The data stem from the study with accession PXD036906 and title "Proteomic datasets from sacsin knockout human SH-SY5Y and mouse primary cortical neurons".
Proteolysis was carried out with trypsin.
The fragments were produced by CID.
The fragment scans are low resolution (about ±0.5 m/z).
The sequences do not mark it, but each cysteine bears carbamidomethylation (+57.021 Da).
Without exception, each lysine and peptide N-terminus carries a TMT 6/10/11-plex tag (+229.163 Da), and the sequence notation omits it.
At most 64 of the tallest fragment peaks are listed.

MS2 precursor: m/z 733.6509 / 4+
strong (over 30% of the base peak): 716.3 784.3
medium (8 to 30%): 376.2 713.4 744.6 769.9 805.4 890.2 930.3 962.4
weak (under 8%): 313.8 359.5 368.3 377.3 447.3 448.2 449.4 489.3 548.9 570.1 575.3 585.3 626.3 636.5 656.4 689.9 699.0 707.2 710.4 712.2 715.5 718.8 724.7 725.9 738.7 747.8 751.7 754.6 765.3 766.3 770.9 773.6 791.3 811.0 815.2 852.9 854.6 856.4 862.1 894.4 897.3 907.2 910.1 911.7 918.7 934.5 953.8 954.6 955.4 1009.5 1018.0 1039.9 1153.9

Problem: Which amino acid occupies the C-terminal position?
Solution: Lysine, written K.

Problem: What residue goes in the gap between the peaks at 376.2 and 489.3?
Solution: Observed 113.1, residue mass 113.1, matched to leucine or isoleucine (L/I).

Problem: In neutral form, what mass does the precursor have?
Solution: It is 2930.574 Da, since (m/z − 1.00728) × 4 gives that value.

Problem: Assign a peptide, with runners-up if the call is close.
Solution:
1) LLEAQLQAQSLEHEEEVEHLK [99%]

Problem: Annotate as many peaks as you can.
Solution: 376.2 y1, 377.3 y1 iso1, 489.3 y2, 585.3 b3, 689.9 y9 2+, 713.4 b11 2+, 754.6 y10 2+, 784.3 b5, 811.0 y11 2+, 918.7 y13 2+, 953.8 y14 2+, 1153.9 b18 2+

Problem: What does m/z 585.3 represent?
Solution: m/z 585.3 is b3: the first 3 residues (LLE), charge 1+.